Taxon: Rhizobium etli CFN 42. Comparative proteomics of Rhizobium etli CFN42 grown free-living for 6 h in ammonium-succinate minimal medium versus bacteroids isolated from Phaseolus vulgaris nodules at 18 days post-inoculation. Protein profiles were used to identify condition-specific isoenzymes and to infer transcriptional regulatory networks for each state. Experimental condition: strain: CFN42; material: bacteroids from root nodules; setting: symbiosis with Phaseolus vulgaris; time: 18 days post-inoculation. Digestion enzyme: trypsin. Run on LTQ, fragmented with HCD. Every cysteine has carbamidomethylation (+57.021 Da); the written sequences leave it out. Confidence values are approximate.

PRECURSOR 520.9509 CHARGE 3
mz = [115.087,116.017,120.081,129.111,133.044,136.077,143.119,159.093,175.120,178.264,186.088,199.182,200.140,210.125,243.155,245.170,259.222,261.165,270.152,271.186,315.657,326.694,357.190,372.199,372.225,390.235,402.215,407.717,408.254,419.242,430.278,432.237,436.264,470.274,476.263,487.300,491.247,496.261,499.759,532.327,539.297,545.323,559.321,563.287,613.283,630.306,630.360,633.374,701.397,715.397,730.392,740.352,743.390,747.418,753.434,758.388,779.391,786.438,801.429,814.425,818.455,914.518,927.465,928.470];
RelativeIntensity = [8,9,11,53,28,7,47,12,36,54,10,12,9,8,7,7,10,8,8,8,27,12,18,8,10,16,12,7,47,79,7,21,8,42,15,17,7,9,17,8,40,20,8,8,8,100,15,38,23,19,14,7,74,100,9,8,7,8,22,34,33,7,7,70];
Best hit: RAEICLANITPFR
Probability correct: 99%
PTMs: only the fixed ones | Calculated mass: 1559.8242 Da | Error: +4.2 ppm | Bonds covered: 8 of 12 | Protein's organism: Rhizobium etli | Observed mass: 1559.831 Da
Interpreted peaks:
ion	m/z
y1	175.12
y3	419.24
y3^2+	210.13
y5	633.37
y6	747.42
y7	818.46
b3	357.19
b4	470.27
b5	630.31
b5^2+	315.66
b6	743.39
b6^2+	372.20
b7	814.43
b7^2+	407.72
b8	928.47
y3-NH3	402.22
y6-NH3	730.39
y7-NH3	801.43
y8-NH3	914.52
b5-NH3	613.28
b10-NH3^2+	563.29
a6	715.40
a7	786.44
internal-AN	186.09
imm F	120.08
imm C(cam)	133.04